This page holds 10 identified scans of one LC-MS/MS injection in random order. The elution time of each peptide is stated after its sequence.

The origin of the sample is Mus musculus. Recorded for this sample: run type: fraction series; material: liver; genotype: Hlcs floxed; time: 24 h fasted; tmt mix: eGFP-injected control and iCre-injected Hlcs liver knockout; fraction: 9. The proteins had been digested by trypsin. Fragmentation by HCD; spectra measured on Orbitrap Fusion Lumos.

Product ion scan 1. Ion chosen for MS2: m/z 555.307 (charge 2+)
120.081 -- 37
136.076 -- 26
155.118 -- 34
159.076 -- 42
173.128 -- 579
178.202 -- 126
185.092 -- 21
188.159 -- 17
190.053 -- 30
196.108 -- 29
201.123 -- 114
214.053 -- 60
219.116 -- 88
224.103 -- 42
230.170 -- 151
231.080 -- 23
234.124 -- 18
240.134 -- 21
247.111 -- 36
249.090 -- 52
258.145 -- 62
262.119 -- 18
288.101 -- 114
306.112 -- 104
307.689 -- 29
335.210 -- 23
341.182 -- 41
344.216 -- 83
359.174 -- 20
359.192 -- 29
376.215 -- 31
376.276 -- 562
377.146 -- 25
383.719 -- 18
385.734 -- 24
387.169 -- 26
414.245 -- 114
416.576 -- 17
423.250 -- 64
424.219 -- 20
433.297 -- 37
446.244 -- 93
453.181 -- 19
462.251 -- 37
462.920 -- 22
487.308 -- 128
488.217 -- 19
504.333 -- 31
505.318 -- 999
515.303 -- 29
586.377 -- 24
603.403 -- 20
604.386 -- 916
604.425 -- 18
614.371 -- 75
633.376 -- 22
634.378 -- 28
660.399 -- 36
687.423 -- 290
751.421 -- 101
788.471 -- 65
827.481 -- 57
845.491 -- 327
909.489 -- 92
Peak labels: internal GT at 159.076; a2 at 173.128; b2 at 201.123; internal M(+15.99)V-CO at 219.116; tag ion at 230.170; internal TM(+15.99)-H2O at 231.080; b3-H2O at 240.134; internal M(+15.99)V at 247.111; internal TM(+15.99) at 249.090; b3 at 258.145; internal GTM(+15.99)-H2O at 288.101; internal GTM(+15.99) at 306.112; b4-H2O at 341.182; y4-CH4SO++ at 344.216; b4 at 359.192; y4++ at 376.215; y1 at 376.276; y6-H2O++ at 446.244; y2-H2O at 487.308; b5-H2O at 488.217; y2 at 505.318; y3-H2O at 586.377; y3 at 604.386; y4-CH4SO at 687.423; y4 at 751.421; y5-CH4SO at 788.471; y6-CH4SO at 845.491; y6 at 909.489
What it could be:
#1 SIGTM(+15.99)VEK(+229.16), very strong, 99%
Retention time: 28.0 min

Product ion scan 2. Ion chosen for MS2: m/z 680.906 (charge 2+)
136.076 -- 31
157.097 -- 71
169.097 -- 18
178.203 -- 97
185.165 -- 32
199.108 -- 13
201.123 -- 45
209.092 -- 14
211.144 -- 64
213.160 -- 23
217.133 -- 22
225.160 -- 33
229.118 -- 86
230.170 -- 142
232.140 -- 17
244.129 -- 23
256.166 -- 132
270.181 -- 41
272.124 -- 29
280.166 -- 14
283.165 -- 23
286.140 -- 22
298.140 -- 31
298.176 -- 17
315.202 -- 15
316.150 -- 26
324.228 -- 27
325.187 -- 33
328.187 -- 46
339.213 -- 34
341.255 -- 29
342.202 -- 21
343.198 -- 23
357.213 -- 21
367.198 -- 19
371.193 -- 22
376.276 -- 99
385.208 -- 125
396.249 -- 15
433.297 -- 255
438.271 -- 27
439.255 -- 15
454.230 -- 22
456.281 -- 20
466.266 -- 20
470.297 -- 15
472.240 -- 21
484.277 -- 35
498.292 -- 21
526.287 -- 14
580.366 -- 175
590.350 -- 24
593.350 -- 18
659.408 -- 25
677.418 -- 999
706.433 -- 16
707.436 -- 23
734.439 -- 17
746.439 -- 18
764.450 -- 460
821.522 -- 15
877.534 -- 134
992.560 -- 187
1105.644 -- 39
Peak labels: b2 at 157.097; internal VI-CO at 185.165; internal LS at 201.123; internal VI at 213.160; internal ID at 229.118; tag ion at 230.170; b3 at 256.166; internal GVI at 270.181; internal LSP-H2O at 280.166; internal DLS-H2O at 298.140; internal LSP at 298.176; internal DLS at 316.150; internal VID at 328.187; internal IDL at 342.202; y1 at 376.276; internal GVID at 385.208; y2 at 433.297; a5 at 456.281; b5-H2O at 466.266; b5 at 484.277; y3 at 580.366; y4-H2O at 659.408; y4 at 677.418; y5-H2O at 746.439; y5 at 764.450; y6 at 877.534; y7 at 992.560; y8 at 1105.644
What it could be:
#1 VGVIDLSPFGK(+229.16), very strong, 99%
Retention time: 65.9 min

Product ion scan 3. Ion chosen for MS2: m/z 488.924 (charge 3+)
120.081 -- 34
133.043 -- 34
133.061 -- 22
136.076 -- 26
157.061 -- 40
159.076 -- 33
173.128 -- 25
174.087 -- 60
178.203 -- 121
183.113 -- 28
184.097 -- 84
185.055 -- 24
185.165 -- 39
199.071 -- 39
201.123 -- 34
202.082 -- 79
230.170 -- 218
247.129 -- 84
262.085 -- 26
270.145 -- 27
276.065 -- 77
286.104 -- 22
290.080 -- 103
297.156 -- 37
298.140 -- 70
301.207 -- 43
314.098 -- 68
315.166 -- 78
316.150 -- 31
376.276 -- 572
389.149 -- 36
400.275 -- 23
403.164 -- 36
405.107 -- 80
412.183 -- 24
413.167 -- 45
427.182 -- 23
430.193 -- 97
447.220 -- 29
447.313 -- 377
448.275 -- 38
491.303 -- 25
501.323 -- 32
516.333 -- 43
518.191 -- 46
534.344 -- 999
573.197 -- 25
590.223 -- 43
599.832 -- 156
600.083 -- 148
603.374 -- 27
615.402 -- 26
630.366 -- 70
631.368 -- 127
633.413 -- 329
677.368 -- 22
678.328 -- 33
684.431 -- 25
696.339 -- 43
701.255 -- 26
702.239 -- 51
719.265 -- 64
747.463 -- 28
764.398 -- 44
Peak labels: immonium C(cam) at 133.043; internal SA at 159.076; internal SL-CO at 173.128; a2 at 174.087; internal SL-H2O at 183.113; b2-NH3 at 185.055; internal SL at 201.123; b2 at 202.082; tag ion at 230.170; internal C(+57.02)E-CO at 262.085; internal DC(+57.02) at 276.065; internal C(+57.02)E at 290.080; b3-H2O at 297.156; b3-NH3 at 298.140; b3 at 315.166; internal SLD at 316.150; y1 at 376.276; internal LDC(+57.02) at 389.149; internal C(+57.02)EI at 403.164; internal DC(+57.02)E at 405.107; b4-H2O at 412.183; b4-NH3 at 413.167; b4 at 430.193; y2 at 447.313; y3-H2O at 516.333; internal LDC(+57.02)E at 518.191; y3 at 534.344; b5-NH3 at 573.197; b5 at 590.223; y4-H2O at 615.402; y4 at 633.413; b6-H2O at 701.255; b6-NH3 at 702.239; b6 at 719.265
What it could be:
#1 NSLDC(+57.02)EIVSAK(+229.16), very strong, 99%
Retention time: 47.4 min

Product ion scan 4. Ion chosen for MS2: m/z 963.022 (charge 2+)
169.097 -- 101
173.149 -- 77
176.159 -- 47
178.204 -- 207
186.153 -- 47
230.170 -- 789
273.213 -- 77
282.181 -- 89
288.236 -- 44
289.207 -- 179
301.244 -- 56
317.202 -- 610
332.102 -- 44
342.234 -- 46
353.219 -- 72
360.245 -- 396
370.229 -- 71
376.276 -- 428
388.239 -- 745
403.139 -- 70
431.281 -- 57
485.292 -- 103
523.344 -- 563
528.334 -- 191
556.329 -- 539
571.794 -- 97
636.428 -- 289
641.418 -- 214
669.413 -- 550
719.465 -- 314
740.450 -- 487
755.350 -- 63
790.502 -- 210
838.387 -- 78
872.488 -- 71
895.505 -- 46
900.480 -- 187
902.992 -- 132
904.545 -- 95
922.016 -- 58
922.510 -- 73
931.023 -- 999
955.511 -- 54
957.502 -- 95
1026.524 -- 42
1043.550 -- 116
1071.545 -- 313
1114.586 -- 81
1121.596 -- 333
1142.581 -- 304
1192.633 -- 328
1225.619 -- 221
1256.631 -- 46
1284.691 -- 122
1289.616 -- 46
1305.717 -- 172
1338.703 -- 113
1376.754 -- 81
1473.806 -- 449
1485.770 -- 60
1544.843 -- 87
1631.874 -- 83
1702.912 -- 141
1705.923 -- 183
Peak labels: internal AP at 169.097; tag ion at 230.170; internal PAL at 282.181; a1 at 289.207; b1 at 317.202; internal C(+57.02)GN at 332.102; internal APAL at 353.219; a2 at 360.245; b2-H2O at 370.229; y1 at 376.276; b2 at 388.239; internal AC(+57.02)GN at 403.139; b3 at 485.292; y2 at 523.344; a4 at 528.334; b4 at 556.329; y3 at 636.428; a5 at 641.418; b5 at 669.413; y4-CH4SO at 719.465; b6 at 740.450; y5-CH4SO at 790.502; a7 at 872.488; b7 at 900.480; y6-CH4SO at 904.545; prec-CH4SO++ at 931.023; b8 at 957.502; a9 at 1043.550; b9 at 1071.545; a10 at 1114.586; y8-CH4SO at 1121.596; b10 at 1142.581; y9-CH4SO at 1192.633; b11-CH4SO at 1225.619; y9 at 1256.631; b11 at 1289.616; y10-CH4SO at 1305.717; b12-CH4SO at 1338.703; y11-CH4SO at 1376.754; y12-CH4SO at 1473.806; b13-CH4SO at 1485.770; y13-CH4SO at 1544.843
What it could be:
#1 (+229.16)-SAPALAC(+57.02)GNAM(+15.99)IFK(+229.16), very strong, 99%
Retention time: 57.1 min

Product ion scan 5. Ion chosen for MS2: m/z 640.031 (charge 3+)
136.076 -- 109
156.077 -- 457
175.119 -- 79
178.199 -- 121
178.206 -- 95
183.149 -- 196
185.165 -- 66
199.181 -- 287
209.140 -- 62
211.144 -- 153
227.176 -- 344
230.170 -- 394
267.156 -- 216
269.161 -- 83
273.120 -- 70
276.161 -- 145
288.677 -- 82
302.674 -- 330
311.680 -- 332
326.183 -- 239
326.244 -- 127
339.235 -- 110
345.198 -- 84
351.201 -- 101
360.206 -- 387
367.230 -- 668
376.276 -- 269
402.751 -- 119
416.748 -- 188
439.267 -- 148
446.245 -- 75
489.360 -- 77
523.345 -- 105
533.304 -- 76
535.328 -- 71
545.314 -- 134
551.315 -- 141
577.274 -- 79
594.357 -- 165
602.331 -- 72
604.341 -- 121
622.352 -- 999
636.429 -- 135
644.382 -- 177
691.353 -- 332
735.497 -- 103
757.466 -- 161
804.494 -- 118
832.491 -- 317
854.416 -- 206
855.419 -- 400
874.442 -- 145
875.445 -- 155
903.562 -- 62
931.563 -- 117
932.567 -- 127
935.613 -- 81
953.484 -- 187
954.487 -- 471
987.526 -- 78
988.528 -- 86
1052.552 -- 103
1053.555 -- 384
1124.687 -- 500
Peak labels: immonium Y at 136.076; y1 at 156.077; internal PL-CO at 183.149; internal PL at 211.144; tag ion at 230.170; b3-H2O++ at 267.156; y2 at 269.161; internal GNT at 273.120; b3++ at 276.161; b4-H2O++ at 302.674; b4++ at 311.680; y3 at 326.183; internal LVI at 326.244; a1 at 339.235; b5-H2O++ at 351.201; b5++ at 360.206; b1 at 367.230; b6++ at 416.748; y4 at 439.267; b3-H2O at 533.304; b3 at 551.315; a4 at 594.357; y5 at 602.331; b4-H2O at 604.341; b4 at 622.352; a6 at 804.494; b6 at 832.491; y8 at 874.442; y8 13C at 875.445; a7 at 903.562; b7 at 931.563; b7 13C at 932.567; y9 at 987.526; y9 13C at 988.528
What it could be:
#1 (+229.16)-HPSAPLVIGNTYLGLH, very strong, 99%
Retention time: 60.7 min

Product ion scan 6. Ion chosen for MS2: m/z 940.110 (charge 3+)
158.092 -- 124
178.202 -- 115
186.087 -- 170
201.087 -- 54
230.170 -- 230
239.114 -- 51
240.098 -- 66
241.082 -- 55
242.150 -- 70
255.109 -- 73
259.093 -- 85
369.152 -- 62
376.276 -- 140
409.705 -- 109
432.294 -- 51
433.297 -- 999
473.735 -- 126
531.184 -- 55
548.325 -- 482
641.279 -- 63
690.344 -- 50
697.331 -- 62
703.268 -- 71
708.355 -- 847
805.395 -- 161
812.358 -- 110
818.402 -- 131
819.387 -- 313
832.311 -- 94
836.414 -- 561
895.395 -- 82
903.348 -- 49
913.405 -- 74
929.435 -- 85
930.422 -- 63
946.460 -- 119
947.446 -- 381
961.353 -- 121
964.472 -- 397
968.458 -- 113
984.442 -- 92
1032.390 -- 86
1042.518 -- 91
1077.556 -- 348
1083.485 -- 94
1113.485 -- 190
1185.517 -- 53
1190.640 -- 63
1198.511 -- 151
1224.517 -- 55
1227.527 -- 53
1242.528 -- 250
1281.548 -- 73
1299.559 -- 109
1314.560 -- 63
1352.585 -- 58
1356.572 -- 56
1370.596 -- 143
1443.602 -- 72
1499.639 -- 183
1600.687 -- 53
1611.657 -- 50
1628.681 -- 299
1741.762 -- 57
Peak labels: a2 at 158.092; b2 at 186.087; internal AE at 201.087; tag ion at 230.170; internal EE-H2O at 241.082; internal LQ at 242.150; b3-H2O at 255.109; internal EE at 259.093; b4-H2O at 369.152; y1 at 376.276; y5-H2O++ at 409.705; y2 at 433.297; y6-H2O++ at 473.735; internal HYDD at 531.184; y3 at 548.325; b12-H2O++ at 641.279; y4-H2O at 690.344; internal PLAHYD at 697.331; y4 at 708.355; b8 at 805.395; y5-H2O at 818.402; y5-NH3 at 819.387; y5 at 836.414; y6-H2O at 946.460; y6-NH3 at 947.446; y6 at 964.472; b9 at 968.458; y7 at 1077.556; b10 at 1083.485; y8 at 1190.640; b11 at 1198.511; b12-H2O at 1281.548; b12 at 1299.559; b13-H2O at 1352.585; b13 at 1370.596; b14 at 1499.639; a15 at 1600.687; b15-NH3 at 1611.657; b15 at 1628.681; b16 at 1741.762
What it could be:
#1 NASNPLAHYDDTAEEILQQC(+57.02)DGK(+229.16), very strong, 99%
Retention time: 62.1 min

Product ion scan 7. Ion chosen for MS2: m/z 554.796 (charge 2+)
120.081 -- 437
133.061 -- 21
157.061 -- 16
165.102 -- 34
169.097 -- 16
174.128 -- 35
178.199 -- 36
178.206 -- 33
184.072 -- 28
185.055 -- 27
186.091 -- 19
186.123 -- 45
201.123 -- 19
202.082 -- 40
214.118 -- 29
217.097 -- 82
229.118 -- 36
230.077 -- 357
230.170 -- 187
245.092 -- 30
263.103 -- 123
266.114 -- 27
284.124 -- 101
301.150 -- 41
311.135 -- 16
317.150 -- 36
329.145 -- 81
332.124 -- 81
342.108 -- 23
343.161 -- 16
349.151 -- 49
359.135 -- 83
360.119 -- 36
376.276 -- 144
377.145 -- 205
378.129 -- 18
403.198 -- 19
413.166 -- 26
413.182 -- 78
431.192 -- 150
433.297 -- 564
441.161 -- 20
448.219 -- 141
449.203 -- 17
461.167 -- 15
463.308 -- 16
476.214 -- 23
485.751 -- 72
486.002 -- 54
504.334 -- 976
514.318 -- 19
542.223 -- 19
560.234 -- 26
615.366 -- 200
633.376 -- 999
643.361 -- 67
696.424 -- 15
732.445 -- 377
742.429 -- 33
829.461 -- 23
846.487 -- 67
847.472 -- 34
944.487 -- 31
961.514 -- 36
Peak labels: immonium F at 120.081; tag ion at 230.170; internal GDVG at 329.145; a4 at 349.151; b4-H2O at 359.135; y1 at 376.276; b4 at 377.145; a5 at 448.219; b5 at 476.214; y4-H2O at 615.366; y4 at 633.376; y5 at 732.445; y6-H2O at 829.461; y6 at 847.472
What it could be:
#1 GFGDVGEAK(+229.16), strong, 85%
#2 GFGDVEGAK(+229.16), very weak, 10%
Retention time: 28.6 min

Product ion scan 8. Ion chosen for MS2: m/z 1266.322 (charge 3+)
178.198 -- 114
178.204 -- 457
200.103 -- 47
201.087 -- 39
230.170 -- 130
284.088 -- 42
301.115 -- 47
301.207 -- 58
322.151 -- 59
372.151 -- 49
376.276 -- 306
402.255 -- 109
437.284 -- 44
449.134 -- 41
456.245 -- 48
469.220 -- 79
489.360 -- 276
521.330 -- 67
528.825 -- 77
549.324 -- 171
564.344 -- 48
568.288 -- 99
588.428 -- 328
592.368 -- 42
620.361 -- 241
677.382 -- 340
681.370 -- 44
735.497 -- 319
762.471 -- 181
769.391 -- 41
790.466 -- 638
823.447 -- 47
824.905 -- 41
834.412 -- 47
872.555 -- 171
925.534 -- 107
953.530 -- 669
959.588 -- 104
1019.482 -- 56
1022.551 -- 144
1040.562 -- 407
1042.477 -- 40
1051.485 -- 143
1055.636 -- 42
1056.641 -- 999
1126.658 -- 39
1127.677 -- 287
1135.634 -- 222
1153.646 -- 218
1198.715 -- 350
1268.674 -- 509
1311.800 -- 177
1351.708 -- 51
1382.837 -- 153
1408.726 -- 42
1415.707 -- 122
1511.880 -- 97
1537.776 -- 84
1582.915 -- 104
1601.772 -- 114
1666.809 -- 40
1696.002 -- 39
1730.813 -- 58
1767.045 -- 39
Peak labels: internal QA at 200.103; internal AE at 201.087; tag ion at 230.170; internal GDQ at 301.115; b1 at 301.207; internal PSH at 322.151; internal GDQA at 372.151; y1 at 376.276; b2 at 402.255; internal DM(+15.99)GE at 449.134; internal PSHF at 469.220; y2 at 489.360; a3 at 521.330; y7++ at 528.825; b3 at 549.324; y8++ at 564.344; internal PSHFV at 568.288; y3 at 588.428; a4 at 592.368; b4 at 620.361; b5 at 677.382; internal PSHFVL at 681.370; y4 at 735.497; a6 at 762.471; b6 at 790.466; y5 at 872.555; a7 at 925.534; b7 at 953.530; y6 at 959.588; b8-H2O at 1022.551; b8 at 1040.562; y7 at 1056.641; y8 at 1127.677; b9-H2O at 1135.634; b9 at 1153.646; y9 at 1198.715; b10 at 1268.674; y10 at 1311.800; b11-CH4SO at 1351.708; y11 at 1382.837; b12-CH4SO at 1408.726; b11 at 1415.707; y12 at 1511.880; b13-CH4SO at 1537.776; y13 at 1582.915; b13 at 1601.772; b14-CH4SO at 1666.809; y14 at 1696.002; b14 at 1730.813; y15 at 1767.045
What it could be:
#1 (+229.16)-ATFAGLYSLDM(+15.99)GEEGDQAIAEALAAPSHFVLK(+229.16), very strong, 99%
Retention time: 78.8 min

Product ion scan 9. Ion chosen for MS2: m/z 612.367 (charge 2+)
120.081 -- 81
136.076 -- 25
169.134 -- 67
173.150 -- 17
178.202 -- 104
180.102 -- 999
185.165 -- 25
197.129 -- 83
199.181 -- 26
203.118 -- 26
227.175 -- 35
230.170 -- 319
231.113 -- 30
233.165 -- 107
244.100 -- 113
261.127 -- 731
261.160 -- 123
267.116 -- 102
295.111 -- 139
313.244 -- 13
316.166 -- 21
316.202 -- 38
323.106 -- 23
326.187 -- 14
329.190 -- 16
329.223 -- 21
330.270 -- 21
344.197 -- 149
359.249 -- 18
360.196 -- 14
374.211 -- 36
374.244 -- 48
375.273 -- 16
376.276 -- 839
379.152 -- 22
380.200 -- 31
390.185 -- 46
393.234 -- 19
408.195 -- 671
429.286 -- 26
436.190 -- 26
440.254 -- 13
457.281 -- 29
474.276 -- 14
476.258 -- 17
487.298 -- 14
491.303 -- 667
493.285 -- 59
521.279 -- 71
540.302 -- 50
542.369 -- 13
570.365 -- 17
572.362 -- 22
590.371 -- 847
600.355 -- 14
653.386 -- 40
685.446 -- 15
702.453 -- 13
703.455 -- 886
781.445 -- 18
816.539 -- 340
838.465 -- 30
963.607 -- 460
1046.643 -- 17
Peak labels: immonium F at 120.081; b2-CH4SO at 197.129; internal LL-CO at 199.181; internal LL at 227.175; tag ion at 230.170; internal FL-CO at 233.165; b2 at 261.127; internal FL at 261.160; internal M(+15.99)F-CO at 267.116; internal M(+15.99)F at 295.111; b3-CH4SO at 344.197; y1-NH3 at 359.249; internal FLL at 374.244; y1 at 376.276; a3 at 380.200; b3-H2O at 390.185; b3 at 408.195; b4-CH4SO at 457.281; y2-NH3 at 474.276; y2 at 491.303; a4 at 493.285; b4 at 521.279; b5-CH4SO at 570.365; y3-H2O at 572.362; y3 at 590.371; y4-H2O at 685.446; y4 at 703.455; y5 at 816.539; y6 at 963.607; y7-CH4SO at 1046.643
What it could be:
#1 IM(+15.99)FLLVDK(+229.16), very strong, 99%
Retention time: 64.2 min

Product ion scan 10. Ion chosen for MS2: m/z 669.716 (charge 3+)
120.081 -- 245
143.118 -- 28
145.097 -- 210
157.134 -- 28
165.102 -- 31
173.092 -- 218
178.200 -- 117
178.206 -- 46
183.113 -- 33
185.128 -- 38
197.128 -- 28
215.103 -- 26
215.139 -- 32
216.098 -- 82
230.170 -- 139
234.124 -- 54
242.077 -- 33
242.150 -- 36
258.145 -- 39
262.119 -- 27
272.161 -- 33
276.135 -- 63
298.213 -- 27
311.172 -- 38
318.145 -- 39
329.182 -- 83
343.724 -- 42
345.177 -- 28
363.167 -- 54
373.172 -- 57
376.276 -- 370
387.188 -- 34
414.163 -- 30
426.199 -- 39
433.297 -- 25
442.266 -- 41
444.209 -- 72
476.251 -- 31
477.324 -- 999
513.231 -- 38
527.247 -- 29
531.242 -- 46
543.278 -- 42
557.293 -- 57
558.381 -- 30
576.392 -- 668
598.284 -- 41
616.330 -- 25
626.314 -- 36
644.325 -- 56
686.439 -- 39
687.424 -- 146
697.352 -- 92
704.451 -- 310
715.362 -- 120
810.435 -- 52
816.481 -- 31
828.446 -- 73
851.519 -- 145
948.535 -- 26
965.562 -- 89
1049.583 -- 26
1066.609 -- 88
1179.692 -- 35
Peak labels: immonium F at 120.081; a2 at 145.097; internal IA-CO at 157.134; b2 at 173.092; internal IA at 185.128; internal LT-H2O at 197.128; internal VD at 215.103; internal LT at 215.139; internal TN at 216.098; tag ion at 230.170; internal NF-CO at 234.124; internal GIA at 242.150; internal SGI at 258.145; internal NF at 262.119; b3 at 272.161; internal FQ at 276.135; internal IAL at 298.213; internal LTN-H2O at 311.172; internal LTN at 329.182; y4-H2O++ at 343.724; internal TNF at 363.167; internal AVDS at 373.172; y1 at 376.276; b4 at 387.188; internal LLTN at 442.266; internal LTNF at 476.251; y2 at 477.324; b6-H2O at 513.231; b6 at 531.242; y3-H2O at 558.381; y3 at 576.392; a7 at 616.330; b7-H2O at 626.314; b7 at 644.325; y4-H2O at 686.439; y4-NH3 at 687.424; b8-H2O at 697.352; y4 at 704.451; b8 at 715.362; b9-H2O at 810.435; b9 at 828.446; y5 at 851.519; y6-NH3 at 948.535; y6 at 965.562; y7-NH3 at 1049.583; y7 at 1066.609; y8 at 1179.692
What it could be:
#1 TAVDSGIALLTNFQVTK(+229.16), strong, 95%
Retention time: 81.4 min